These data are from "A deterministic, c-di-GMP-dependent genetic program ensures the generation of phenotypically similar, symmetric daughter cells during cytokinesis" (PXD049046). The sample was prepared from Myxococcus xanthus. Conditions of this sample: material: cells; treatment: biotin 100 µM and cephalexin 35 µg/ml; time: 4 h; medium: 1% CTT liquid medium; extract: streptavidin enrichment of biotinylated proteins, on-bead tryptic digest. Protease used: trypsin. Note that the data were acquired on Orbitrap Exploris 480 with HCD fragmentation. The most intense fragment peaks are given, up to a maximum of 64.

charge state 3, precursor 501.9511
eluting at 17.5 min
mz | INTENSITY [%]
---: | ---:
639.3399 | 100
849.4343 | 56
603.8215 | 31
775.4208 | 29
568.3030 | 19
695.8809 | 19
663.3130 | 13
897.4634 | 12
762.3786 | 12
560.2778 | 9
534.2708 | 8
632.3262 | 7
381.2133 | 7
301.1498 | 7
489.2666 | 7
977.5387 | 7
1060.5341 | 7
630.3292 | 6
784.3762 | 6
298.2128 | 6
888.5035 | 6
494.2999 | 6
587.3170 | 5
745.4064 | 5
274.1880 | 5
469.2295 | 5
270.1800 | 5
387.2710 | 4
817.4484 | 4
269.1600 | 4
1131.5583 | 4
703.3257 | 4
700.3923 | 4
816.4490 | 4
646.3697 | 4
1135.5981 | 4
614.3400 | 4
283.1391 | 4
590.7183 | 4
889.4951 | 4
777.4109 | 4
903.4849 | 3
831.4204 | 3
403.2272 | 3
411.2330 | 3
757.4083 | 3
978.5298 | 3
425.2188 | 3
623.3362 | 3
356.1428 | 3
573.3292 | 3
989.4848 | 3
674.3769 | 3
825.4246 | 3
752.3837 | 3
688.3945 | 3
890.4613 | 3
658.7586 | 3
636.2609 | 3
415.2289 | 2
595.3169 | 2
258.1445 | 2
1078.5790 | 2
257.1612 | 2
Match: LLAAGTKPEELYAK
Probability: 0.99
Precursor error: -2.0 ppm | Share of listed intensity explained: 57% | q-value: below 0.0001
Assignments: y12++ (639.34), y7 (849.43), y11++ (603.82), y10++ (568.30), y13++ (695.88), y3 (381.21), internal AAGT (301.15), y8++ (489.27), y8 (977.54), y12-H2O++ (630.33), b3 (298.21), y4 (494.30), internal PEEL (469.23), internal PEELYA (703.33), y10 (1135.60), y7-H2O (831.42), y7++ (425.22), y5 (623.34), internal PEE (356.14), y6 (752.38), y9 (1078.58)
Further peaks fit a co-eluting peptide: ELVEMEVR, charge 2, m/z 502.76; its peaks: y2 (274.19), y3 (403.23), y4 (534.27), y5 (663.31), y6 (762.38)